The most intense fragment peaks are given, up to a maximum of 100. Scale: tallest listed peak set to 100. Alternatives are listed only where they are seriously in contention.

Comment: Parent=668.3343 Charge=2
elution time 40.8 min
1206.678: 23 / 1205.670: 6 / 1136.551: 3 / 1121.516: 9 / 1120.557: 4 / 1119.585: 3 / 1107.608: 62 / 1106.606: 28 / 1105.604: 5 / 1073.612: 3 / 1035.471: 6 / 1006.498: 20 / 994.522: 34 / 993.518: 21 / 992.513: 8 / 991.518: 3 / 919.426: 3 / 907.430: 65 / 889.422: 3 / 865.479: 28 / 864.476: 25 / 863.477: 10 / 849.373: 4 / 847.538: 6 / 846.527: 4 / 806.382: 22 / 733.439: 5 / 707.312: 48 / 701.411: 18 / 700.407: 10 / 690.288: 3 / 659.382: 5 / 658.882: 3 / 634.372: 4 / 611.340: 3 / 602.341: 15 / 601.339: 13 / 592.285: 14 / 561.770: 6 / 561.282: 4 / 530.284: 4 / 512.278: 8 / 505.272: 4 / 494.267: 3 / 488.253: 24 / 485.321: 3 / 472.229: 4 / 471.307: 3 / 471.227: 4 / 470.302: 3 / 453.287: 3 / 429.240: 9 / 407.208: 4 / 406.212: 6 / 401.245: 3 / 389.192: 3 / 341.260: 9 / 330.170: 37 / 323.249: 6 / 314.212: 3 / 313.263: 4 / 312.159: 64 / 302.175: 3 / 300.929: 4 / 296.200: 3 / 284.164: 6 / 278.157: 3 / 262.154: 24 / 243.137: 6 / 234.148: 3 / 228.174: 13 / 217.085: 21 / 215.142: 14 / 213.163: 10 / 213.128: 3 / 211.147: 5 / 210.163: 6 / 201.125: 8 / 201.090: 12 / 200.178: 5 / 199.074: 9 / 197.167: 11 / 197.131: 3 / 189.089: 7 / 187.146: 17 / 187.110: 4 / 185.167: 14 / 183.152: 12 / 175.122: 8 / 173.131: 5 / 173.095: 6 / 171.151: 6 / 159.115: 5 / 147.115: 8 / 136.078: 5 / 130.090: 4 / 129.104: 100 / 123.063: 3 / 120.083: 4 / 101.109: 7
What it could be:
#1 DTLVTVN[+0.9840]GEQMK [high, 99%]
Calculated monoisotopic mass: 1334.6388 Da
Precursor error: +11.4 ppm
Share of listed intensity explained: 42%
Backbone bonds with an ion: 9 of 11
Neutral mass: 1334.654 Da
Stretches of unproven order: D1-T2, G8-E9
Identified fragments: 101.109 (imm. K) | 129.104 (y1-H2O) | 130.090 (y1-NH3) | 147.115 (y1) | 189.089 (a2) | 199.074 (b2-H2O) | 217.085 (b2) | 278.157 (y2) | 296.200 (internal TLV-H2O) | 302.175 (a3) | 312.159 (b3-H2O) | 314.212 (internal TLV) | 330.170 (b3) | 389.192 (y3-NH3) | 401.245 (a4) | 406.212 (y3) | 429.240 (b4) | 512.278 (b5-H2O) | 530.284 (b5) | 592.285 (y5) | 690.288 (y6-NH3) | 707.312 (y6) | 806.382 (y7) | 889.422 (y8-H2O) | 907.430 (y8) | 1006.498 (y9) | 1119.585 (y10)

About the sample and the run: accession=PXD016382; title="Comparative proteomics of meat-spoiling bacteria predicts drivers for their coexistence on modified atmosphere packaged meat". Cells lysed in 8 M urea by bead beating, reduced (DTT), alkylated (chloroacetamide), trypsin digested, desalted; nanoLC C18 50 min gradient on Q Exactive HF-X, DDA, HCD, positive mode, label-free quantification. Recorded for this sample: material: bacterial cells; medium: meat simulation medium; time: exponential growth phase. Proteolysis: trypsin. Data were collected with HCD fragmentation on Q Exactive HF-X.